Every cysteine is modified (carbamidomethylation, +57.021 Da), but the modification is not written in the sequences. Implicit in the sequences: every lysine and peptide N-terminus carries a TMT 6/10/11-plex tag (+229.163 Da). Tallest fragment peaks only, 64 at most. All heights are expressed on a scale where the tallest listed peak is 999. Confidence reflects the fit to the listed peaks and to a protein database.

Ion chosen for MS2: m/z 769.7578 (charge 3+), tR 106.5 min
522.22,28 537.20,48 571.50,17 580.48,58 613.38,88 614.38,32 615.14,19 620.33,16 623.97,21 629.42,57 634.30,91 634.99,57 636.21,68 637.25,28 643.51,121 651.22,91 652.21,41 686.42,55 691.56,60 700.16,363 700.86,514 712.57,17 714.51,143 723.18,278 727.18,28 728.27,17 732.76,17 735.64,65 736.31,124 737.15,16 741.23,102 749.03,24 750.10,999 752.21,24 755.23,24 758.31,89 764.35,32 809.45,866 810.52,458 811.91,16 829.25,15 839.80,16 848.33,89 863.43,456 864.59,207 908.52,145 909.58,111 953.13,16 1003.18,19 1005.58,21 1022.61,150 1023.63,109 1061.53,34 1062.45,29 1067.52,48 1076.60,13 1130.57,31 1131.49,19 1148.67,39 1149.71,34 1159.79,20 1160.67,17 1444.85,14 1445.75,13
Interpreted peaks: 522.22: b2; 580.48: y10++; 613.38: y5; 614.38: y5 M+1; 623.97: y11++; 634.30: b9-H2O++ or b3-NH3; 643.51: b9++; 651.22: b3; 652.21: b3 M+1; 700.16: b10++; 723.18: y13++; 736.31: a4; 741.23: b11-H2O++ or b11-NH3++; 750.10: b11++; 764.35: b4; 809.45: y7; 810.52: y7 M+1; 848.33: b13++; 863.43: b5; 864.59: b5 M+1; 908.52: y8; 1005.58: y9-NH3; 1022.61: y9; 1023.63: y9 M+1; 1061.53: b7; 1067.52: b17++; 1130.57: b8-H2O; 1131.49: b8-H2O M+1; 1148.67: b8; 1149.71: b8 M+1; 1444.85: y13; 1445.75: y13 M+1
Putative peptide: YEELVPTSHNVPVPIVER
ID confidence: 99%
Elemental formula: C102[13C]4H168N25[15N]O31; Calculated mass: 2306.2473 Da; Error: +1.8 ppm; Share of listed intensity explained: 76%; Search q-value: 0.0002; Protein: Eukaryotic translation initiation factor 5A (PAPYR_5314, A0ABQ8UHU4); Neutral mass: 2306.252 Da; Order not fixed by the main ion series: Y1-E2, P6-T7, P12-V13, P14-E17

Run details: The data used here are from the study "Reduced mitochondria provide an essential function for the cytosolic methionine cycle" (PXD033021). Sample source (organism): Paratrimastix pyriformis. Sample details: material: cells; tmt channels: differential centrifugation subcellular fractions (LOPIT). Protease used: trypsin. Spectra were recorded on Orbitrap Fusion using CID fragmentation. Fragment m/z values are accurate only to about 0.5.